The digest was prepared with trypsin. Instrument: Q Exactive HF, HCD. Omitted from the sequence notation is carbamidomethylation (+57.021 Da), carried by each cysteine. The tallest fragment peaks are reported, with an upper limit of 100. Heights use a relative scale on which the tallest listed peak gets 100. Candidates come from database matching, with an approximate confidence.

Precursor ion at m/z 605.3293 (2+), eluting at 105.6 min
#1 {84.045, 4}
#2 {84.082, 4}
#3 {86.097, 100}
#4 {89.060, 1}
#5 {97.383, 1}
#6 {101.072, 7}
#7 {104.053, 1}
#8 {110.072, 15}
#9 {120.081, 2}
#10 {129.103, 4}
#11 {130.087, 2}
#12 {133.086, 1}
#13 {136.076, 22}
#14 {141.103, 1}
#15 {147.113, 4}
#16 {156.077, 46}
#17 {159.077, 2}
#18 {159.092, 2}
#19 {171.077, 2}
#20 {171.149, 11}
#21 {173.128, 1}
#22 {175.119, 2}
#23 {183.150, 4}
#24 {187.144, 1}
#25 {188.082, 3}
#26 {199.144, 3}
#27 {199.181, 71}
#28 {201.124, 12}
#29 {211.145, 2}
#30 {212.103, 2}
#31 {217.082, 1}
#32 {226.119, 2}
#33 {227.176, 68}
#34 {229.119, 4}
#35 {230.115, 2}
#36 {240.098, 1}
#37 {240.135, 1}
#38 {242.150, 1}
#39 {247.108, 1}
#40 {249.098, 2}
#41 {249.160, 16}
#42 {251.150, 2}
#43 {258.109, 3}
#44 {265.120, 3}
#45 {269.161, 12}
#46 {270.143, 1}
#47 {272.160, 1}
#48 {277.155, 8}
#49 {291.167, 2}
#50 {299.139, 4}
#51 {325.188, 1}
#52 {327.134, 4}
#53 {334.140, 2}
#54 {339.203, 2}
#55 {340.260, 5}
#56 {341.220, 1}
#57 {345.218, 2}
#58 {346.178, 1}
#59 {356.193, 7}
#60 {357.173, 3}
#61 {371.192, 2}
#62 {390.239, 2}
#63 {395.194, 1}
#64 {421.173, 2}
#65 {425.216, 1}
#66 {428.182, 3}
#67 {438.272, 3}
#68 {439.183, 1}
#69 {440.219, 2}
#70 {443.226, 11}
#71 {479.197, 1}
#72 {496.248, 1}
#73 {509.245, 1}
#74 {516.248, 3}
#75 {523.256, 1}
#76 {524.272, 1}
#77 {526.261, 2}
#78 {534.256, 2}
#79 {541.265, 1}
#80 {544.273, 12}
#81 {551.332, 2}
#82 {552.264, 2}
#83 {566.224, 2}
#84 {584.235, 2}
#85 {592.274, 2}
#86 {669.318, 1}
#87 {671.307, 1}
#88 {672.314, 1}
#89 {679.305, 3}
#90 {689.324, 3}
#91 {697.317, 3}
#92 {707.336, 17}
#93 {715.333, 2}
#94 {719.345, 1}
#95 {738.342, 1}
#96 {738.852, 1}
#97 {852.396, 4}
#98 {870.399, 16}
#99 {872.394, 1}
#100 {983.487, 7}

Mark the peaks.
156.077 y1 | 269.161 y2 | 356.193 y3 | 443.226 y4 | 544.273 y5 | 707.336 y6 | 870.399 y7 | 983.487 y8 | 227.176 b2 | 340.260 b3 | 251.150 y2-H2O | 425.216 y4-H2O | 526.261 y5-H2O | 689.324 y6-H2O | 852.396 y7-H2O | 199.181 a2 | 173.128 internal SL-CO | 201.124 internal SL | 247.108 internal YT-H2O | 249.160 internal IY-CO | 265.120 internal YT | 277.155 internal IY | 299.139 internal YY-CO | 327.134 internal YY | 390.239 internal LIY | 428.182 internal YYT | 439.183 internal YTSS | 440.219 internal IYY | 541.265 internal IYYT | 86.097 Imm-L/I | 110.072 Imm-H | 136.076 Imm-Y

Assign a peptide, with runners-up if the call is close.
LLIYYTSSLH, 99%

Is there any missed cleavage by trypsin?
No site was missed.

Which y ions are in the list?
y1, y2, y3, y4, y5, y6, y7 and y8.